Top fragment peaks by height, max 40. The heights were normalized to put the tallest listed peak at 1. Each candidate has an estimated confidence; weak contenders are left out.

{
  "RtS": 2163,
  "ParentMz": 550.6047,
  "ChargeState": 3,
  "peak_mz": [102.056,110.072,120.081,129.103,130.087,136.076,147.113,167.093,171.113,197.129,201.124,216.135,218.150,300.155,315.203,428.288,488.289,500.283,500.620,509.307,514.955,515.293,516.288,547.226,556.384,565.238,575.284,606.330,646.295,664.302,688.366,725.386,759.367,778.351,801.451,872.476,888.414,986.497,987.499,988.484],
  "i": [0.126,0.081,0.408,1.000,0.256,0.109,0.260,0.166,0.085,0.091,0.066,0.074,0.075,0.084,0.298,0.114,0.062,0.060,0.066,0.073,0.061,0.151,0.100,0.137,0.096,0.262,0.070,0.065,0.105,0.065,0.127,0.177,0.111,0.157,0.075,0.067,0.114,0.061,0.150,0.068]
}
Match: [+57.0215]-HPDASVNFSEFSKK
Probability correct: 25%
Next best: H[+57.0215]PDASVNFSEFSKK, probability 10%; other, probability 65%
Measured neutral mass: 1648.792 Da
Peak identities, assuming the first:
- 129.10: y1-18
- 120.08: F immonium
- 565.24: b5
- 147.11: y1
- 130.09: y1-17
- 725.39: y6
- 167.09: a1
- 778.35: b7
- 547.23: b5-18
- 102.06: E immonium
- 646.30: b6-18
- 110.07: H immonium
- 509.31: y4
- 664.30: b6
- 986.50: y8

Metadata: Species of origin: Homo sapiens. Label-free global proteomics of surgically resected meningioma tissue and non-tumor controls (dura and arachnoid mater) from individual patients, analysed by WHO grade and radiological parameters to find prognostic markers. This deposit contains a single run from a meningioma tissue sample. Conditions of this sample: material: brain tumor tissue; clinical group: meningioma. The enzyme used for digestion was trypsin. Peptides were fragmented with HCD and the spectra were recorded on Q Exactive.